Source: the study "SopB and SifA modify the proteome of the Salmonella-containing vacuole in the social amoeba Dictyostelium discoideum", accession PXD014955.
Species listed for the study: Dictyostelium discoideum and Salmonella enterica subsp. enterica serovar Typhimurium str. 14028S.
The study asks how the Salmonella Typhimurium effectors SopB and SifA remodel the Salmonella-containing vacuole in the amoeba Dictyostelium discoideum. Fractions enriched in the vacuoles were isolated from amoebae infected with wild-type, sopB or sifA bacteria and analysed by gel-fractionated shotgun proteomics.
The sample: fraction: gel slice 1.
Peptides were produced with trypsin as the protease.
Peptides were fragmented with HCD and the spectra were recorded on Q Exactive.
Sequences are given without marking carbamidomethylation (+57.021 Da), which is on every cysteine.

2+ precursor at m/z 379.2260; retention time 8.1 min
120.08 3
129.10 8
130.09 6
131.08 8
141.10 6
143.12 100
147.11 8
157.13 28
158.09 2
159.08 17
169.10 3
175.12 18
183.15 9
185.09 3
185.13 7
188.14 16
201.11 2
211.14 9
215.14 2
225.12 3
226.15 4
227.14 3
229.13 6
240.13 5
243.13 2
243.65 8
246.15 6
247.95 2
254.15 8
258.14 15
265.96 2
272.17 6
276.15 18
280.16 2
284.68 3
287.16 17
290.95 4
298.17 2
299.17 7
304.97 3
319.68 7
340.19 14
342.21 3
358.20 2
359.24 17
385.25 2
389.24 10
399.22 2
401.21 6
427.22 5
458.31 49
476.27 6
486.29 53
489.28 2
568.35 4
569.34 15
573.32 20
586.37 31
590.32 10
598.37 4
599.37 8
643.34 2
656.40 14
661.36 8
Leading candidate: TGLPLEK (firm)
Modifications: none; Chemical formula: C34H60N8O11; Theoretical neutral mass: 756.4382 Da; Precursor mass error: -0.9 ppm; Explained intensity: 29%; Backbone bonds with an ion: 6 of 6; Taxon: Dictyostelium discoideum
Fragment matches: 129.10 (y1-H2O) | 130.09 (y1-NH3) | 131.08 (a2) | 147.11 (y1) | 159.08 (b2) | 243.65 (y4^2) | 254.15 (b3-H2O) | 258.14 (y2-H2O) | 276.15 (y2) | 340.19 (internal PLE) | 389.24 (y3) | 486.29 (y4) | 599.37 (y5) | 656.40 (y6)